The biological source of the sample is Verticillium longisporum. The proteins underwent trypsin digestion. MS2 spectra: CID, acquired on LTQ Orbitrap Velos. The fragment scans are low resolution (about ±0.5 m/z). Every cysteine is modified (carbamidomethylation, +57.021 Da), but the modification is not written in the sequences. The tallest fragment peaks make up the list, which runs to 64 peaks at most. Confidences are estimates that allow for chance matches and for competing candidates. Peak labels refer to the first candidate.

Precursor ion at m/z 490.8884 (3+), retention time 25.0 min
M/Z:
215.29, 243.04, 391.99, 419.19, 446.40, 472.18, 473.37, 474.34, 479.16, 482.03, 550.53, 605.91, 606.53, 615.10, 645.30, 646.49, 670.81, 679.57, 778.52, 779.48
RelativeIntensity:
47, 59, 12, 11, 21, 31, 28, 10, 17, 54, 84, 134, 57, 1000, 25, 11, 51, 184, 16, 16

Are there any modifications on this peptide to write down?
No, nothing to report.

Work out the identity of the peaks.
ion	m/z
y3	419.19
y5	645.30
y9^2+	550.53
y10^2+	615.10
y11^2+	679.57
b2	243.04
y10-H2O^2+	605.91
a2	215.29
y5 isotope	646.49

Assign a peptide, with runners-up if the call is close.
LEEDSDHPEPFR [confident, 99%]